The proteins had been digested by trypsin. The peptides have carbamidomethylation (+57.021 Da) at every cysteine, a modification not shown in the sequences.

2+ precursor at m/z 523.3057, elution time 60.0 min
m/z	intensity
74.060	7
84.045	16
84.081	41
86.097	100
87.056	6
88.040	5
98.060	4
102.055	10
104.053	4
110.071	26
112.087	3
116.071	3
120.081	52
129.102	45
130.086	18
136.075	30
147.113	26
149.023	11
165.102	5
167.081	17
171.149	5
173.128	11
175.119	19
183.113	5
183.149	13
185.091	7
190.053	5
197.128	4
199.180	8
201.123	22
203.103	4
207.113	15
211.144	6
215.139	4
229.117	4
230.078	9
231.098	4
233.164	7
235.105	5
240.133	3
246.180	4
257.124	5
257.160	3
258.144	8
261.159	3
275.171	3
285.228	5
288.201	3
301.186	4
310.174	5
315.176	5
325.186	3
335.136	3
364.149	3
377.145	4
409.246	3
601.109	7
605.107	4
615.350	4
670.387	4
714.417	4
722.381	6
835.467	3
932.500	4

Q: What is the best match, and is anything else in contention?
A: IPINYGIQK
Confidence in the match: 0.99

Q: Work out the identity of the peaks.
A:
ion	m/z
immonium L/I	86.097
y1-18	129.102
immonium K-17	84.081
immonium Y	136.075
y1	147.113
y1-17	130.086
immonium Q-17	84.045
a2	183.149
y2-17	258.144
y6	722.381
immonium N	87.056
b2	211.144
y2-18	257.160
y2	275.171
y7	835.467
int PIN	325.186
int NYG	335.136